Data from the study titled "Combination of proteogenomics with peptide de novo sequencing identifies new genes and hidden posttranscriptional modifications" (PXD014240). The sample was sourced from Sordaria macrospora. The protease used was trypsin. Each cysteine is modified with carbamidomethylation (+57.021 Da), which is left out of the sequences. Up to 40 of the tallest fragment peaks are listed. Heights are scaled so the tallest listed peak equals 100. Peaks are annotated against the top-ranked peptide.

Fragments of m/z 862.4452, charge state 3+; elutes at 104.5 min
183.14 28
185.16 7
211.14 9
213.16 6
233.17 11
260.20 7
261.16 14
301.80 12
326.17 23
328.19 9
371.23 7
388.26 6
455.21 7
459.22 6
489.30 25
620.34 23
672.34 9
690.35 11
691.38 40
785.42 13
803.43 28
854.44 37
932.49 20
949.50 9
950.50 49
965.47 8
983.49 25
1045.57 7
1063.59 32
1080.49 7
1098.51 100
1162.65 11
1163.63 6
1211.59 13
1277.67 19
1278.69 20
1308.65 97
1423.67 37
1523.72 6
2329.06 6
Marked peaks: 185.16 int VL-CO, 211.14 int PI, 213.16 int VL, 233.17 int LF-CO, 260.20 y2, 261.16 int LF, 326.17 int DPI, 328.19 int LVD, 371.23 y3-NH3, 388.26 y3, 455.21 int PIDE, 489.30 y4, 620.34 y5, 672.34 b6-H2O, 690.35 b6, 691.38 y6, 785.42 b7-H2O, 803.43 b7, 854.44 y7, 932.49 b8-H2O, 950.50 b8, 965.47 y8-H2O, 983.49 y8, 1045.57 b9-H2O, 1063.59 b9, 1080.49 y9-H2O, 1098.51 y9, 1162.65 b10, 1211.59 y10, 1277.67 b11, 1308.65 y11, 1423.67 y12
Candidate: EKGFEVLFLVDPIDEYAMTQLK
ID confidence: confident, 99%
Also possible: nothing close
Mods: none
Molecular formula: C120H185N25O36S
Theoretical neutral mass: 2584.3135 Da
Precursor mass error: +0.1 ppm
Bond coverage: 15 of 21
From protein: Histidine kinase/HSP90-like ATPase domain-containing protein (SMACR_04445, A0A8S8ZWW4)
Protein's organism: Sordaria macrospora